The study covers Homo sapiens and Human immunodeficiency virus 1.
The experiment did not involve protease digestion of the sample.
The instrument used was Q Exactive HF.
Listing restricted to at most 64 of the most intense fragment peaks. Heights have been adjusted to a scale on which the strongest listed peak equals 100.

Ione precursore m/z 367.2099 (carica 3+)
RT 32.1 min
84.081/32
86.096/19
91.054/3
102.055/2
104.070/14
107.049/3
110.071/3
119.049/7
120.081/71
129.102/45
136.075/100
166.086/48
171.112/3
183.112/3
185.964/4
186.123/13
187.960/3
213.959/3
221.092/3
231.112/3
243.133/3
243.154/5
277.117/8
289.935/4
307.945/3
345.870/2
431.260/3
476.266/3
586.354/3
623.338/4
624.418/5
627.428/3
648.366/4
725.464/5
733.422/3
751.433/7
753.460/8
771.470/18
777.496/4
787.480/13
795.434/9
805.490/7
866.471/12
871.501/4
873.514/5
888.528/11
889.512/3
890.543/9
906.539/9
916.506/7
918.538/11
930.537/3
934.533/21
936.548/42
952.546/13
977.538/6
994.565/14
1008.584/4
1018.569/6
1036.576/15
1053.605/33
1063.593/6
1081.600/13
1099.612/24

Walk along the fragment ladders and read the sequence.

The 3+ precursor at m/z 367.2099 corresponds to a neutral mass of 1098.608 Da.

From a start of water plus a proton (19.018), the y ions read from the C-terminal end:
y1 166.086: +147.068 = F
y? 623.338: +457.252 = a stretch of undetermined residues
y? 751.433: +128.095 = K
y? 936.548: +185.115 = tentatively G + K, order unknown
Mass difference, last y ion to MH+: 163.07 = Y

Starting from a proton (1.007), the b series reads from the N-terminus:
b2 221.092: +220.085 = tentatively G + Y, order unknown
b? 805.490: +584.398 = a stretch of undetermined residues
b? 934.533: +129.043 = E
Delta mass, final b ion to full peptide (MH+ minus water): 147.07 = F

Between the cleavages of b 221.092 and y 936.548, by the precursor mass: 57.02 = G
Between the cleavages of b 221.092 and y 751.433, by the precursor mass: 128.10 = K
Between the cleavages of b 805.490 and y 623.338, by the precursor mass: 328.21 = a stretch of undetermined residues

Partial sequence: YGKK[gap 328.21]EF.

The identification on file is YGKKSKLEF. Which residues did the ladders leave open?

- SKL: calculated 328.211, observed 328.21
The whole peptide comes to 1098.607 Da, against 1098.608 measured.

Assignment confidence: 0.99
Labelled peaks: 84.08 K-NH3 immonium, 86.10 L/I immonium, 102.06 E immonium, 120.08 F immonium, 136.08 Y immonium, 166.09 y1+, 186.12 int GK, 221.09 b2+, 243.13 int LE, 277.12 y2-H2O+, 431.26 y7-H2O++, 623.34 y5+, 733.42 y6-H2O+, 751.43 y6+, 777.50 a7+, 787.48 b7-H2O+, 805.49 b7+, 906.54 a8+, 918.54 y8-H2O+, 934.53 b8+, 936.55 y8+, 1099.61 precursor+